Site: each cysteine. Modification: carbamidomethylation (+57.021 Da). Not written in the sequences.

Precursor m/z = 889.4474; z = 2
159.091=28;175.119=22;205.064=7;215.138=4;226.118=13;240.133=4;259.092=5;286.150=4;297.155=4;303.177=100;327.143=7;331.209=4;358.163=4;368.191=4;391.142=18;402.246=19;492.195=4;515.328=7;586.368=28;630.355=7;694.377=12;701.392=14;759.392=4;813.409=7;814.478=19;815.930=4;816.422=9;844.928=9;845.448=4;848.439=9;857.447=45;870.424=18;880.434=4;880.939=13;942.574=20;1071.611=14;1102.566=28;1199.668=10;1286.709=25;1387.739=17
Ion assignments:
303.177,y2
857.447,prec-64(2+)
586.368,y5
159.091,immonium W
1286.709,y11
175.119,y1
942.574,y8
402.246,y3
814.478,y7
391.142,b3
1387.739,y12
701.392,y6
1071.611,y9
880.939,prec-17(2+)
694.377,y12(2+)
1199.668,y10
515.328,y4
205.064,b2
327.143,b3-64
286.150,y2-17
815.930,y14(2+)
492.195,b4
880.434,prec-18(2+)
Rank 1: M[Oxidation]GWTSQEKLDAIVQR (0.99)
Chemical formula: C76H124N22O25S
Calculated mass: 1776.8829 Da
Mass error: -1.5 ppm
Share of listed intensity explained: 77%
Cleavages seen: 14 of 14
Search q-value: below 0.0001

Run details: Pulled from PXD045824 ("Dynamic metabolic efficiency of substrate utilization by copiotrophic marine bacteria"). The study covers Alteromonas macleodii and Ruegeria pomeroyi DSS-3. The sample: strain: DSS-3; material: cells; medium: acetate. The proteins had been digested by trypsin. Spectrometer: Orbitrap Fusion.